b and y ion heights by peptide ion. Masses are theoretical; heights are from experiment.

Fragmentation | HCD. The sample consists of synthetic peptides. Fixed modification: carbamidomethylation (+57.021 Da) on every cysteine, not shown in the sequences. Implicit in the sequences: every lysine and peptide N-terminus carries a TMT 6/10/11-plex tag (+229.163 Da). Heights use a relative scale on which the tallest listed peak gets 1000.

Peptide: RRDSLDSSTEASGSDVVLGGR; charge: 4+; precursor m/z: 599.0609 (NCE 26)
> 175.119;44 (y1)
> 201.627;22 (y4^2+)
> 232.140;22 (y2)
> 251.161;44 (y5^2+)
> 289.162;489 (y3)
> 402.246;645 (y4)
> 459.570;111 (b10^3+)
> 483.249;156 (b11^3+)
> 486.775;89 (b6^2+)
> 501.314;622 (y5)
> 512.260;89 (b12^3+)
> 531.267;67 (b13^3+)
> 560.278;22 (b14^3+)
> 598.620;533 (b15^3+)
> 600.383;156 (y6)
> 624.331;44 (b9^2+)
> 631.643;178 (b16^3+)
> 664.666;67 (b17^3+)
> 688.852;267 (b10^2+)
> 702.361;44 (b18^3+)
> 715.410;133 (y7)
> 724.371;311 (b11^2+)
> 767.887;89 (b12^2+)
> 796.397;178 (b13^2+)
> 802.442;67 (y8)
> 839.913;44 (b14^2+)
> 859.463;89 (y9)
> 897.427;1000 (b15^2+)
> 946.495;89 (y10)
> 946.961;444 (b16^2+)
> 996.495;222 (b17^2+)

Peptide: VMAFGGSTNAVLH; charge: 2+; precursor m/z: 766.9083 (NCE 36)
> 156.077;1000 (y1)
> 269.161;320 (y2)
> 329.239;130 (b1)
> 439.266;30 (y4)
> 460.279;140 (b2)
> 531.316;210 (b3)
> 678.385;200 (b4)
> 735.406;110 (b5)
> 792.428;180 (b6)
> 879.460;140 (b7)
> 980.507;90 (b8)
> 1094.550;150 (b9)
> 1165.587;190 (b10)
> 1264.656;80 (b11)
> 1377.740;20 (b12)

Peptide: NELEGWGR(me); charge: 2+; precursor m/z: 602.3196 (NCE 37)
> 189.135;1000 (y1)
> 246.156;90 (y2)
> 344.213;270 (b1)
> 432.235;60 (y3)
> 473.256;650 (b2)
> 489.257;710 (y4)
> 586.340;370 (b3)
> 618.299;150 (y5)
> 715.382;540 (b4)
> 731.383;300 (y6)
> 772.404;750 (b5)
> 860.426;210 (y7)
> 958.483;190 (b6)
> 1015.505;290 (b7)